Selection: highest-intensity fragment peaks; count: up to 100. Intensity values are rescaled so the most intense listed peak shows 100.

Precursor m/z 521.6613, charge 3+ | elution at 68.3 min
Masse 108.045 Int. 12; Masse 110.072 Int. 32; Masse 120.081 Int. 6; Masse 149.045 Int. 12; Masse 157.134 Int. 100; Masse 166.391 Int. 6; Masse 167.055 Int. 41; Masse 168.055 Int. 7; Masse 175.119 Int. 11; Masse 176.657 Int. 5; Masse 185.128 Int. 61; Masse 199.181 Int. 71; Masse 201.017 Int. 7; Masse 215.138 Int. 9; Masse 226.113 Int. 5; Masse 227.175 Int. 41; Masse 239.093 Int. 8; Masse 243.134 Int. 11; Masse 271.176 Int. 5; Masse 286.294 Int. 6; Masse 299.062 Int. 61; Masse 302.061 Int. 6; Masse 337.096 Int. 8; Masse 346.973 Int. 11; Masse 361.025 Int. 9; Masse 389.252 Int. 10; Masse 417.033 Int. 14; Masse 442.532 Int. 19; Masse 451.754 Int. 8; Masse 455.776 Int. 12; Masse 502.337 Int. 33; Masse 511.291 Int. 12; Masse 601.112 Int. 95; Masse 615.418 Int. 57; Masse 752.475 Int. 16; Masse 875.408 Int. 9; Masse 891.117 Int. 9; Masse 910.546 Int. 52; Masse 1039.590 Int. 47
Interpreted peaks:
175.119 → y(1) +R
389.252 → y(3) +TL
502.337 → y(4) +I
615.418 → y(5) +I
752.475 → y(6) +H
910.546 → y(8) +SA
455.776 → y(8) 2+
1039.590 → y(9) +E
185.128 → b(2) +AL
271.176 → y(2)-NH3
511.291 → y(9)-H2O 2+
157.134 → a(2)
199.181 → int(LL-CO)
215.138 → int(IT)
227.175 → int(LL)
243.134 → int(LE)
110.072 → imm H
Hits:
  ALLLLESAHIITLR, almost certain, 99%
Mass error: +4.2 ppm
Bonds covered: 8 of 13
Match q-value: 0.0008
From protein: Lipoprotein (HMPREF9195_02372, A0AA87NN64)
Position in protein: 142-155
Neutral mass: 1561.962 Da
Order not shown by the fragments: A1-L2, S7-A8, T12-L13

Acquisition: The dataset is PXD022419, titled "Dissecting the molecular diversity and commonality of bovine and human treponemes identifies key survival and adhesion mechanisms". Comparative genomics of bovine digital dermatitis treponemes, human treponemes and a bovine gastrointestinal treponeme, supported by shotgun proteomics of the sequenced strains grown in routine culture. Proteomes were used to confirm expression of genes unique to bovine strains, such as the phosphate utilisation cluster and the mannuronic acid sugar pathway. The sample: material: cell pellet. The digest was prepared with trypsin. The mass spectrometer used for acquisition was Q Exactive.